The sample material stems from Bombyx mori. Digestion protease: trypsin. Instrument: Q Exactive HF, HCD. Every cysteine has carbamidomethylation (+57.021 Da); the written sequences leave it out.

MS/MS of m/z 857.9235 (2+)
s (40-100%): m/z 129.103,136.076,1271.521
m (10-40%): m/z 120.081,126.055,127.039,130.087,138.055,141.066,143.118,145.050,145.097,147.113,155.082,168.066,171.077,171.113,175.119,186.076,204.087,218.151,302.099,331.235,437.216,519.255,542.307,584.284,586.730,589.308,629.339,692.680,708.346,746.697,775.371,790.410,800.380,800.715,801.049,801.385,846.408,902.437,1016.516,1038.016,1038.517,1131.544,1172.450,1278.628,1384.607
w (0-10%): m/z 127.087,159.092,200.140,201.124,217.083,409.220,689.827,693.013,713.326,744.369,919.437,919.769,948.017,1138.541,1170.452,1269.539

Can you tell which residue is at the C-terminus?
K (lysine).

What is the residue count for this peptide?
Its length is 15 residues.

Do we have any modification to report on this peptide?
Modifications to report: none.

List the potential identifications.
LGEHFENDDDVIIAK 0.99

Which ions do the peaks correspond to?
147.113  y1
218.151  y2
331.235  y3
1278.628  y11
708.346  y12 2+
801.385  y14 2+
171.113  b2
437.216  b4
584.284  b5
713.326  b6
1172.450  b10
586.730  b10 2+
1271.521  b11
1384.607  b12
129.103  y1-H2O
130.087  y1-NH3
200.140  y2-H2O
201.124  y2-NH3
143.118  a2
409.220  a4
120.081  imm F

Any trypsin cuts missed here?
No site was missed.

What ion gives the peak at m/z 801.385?
You are looking at y14 2+ at m/z 801.385, which corresponds to the last 14 residues (GEHFENDDDVIIAK), charge 2+.